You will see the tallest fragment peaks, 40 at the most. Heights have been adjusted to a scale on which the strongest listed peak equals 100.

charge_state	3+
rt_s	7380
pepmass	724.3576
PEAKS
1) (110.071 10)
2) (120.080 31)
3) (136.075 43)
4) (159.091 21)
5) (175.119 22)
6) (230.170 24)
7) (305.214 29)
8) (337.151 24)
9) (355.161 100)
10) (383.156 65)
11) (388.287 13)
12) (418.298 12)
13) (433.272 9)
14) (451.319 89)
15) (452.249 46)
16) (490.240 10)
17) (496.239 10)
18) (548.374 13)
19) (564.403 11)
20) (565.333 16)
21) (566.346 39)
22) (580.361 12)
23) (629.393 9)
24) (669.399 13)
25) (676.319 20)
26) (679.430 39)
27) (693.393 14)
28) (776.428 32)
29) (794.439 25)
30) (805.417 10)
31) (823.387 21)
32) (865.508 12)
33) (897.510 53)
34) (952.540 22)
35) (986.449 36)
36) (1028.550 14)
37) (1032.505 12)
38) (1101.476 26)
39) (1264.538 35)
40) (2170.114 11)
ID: [+304.2071]-M[+15.9949]LQTLYDYFWWER
Conf.: 0.99
Runners-up: -
Modified residues: a TMTpro tag on the N-terminus and oxidation on M1
Calculated monoisotopic mass: 2170.0518 Da
Error: -0.4 ppm
Matched intensity: 41%
Backbone bonds with an ion: 11 of 12
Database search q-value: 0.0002
Protein match: Ceramide synthase 2 (Cers2, Q924Z4)
Residues: 1-13
Organism: Mus musculus
Measured neutral mass: 2170.051 Da
Residues the ladder does not order: W11-E12
Peaks accounted for: immonium F 120.080, immonium Y 136.075, immonium W 159.091, y(1)+ 175.119, cleaved tag 305.214, b(1)+ 452.249, y(3)+ 490.240, b(2)+ 565.333, b(3)-CH4SO+ 629.393, y(4)+ 676.319, b(3)+ 693.393, b(4)-H2O+ 776.428, b(4)+ 794.439, y(5)+ 823.387, y(6)+ 986.449, y(7)+ 1101.476, y(8)+ 1264.538

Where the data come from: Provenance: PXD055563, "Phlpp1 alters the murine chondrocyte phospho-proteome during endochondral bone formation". Source species: Mus musculus. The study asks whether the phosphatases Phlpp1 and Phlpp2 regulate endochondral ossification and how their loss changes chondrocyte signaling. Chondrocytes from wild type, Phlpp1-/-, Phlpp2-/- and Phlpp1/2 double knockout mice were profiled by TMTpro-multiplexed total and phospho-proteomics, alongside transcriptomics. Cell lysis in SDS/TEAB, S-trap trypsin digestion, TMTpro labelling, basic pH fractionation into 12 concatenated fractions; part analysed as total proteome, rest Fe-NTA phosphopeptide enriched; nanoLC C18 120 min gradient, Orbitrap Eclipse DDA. The sample was digested using trypsin.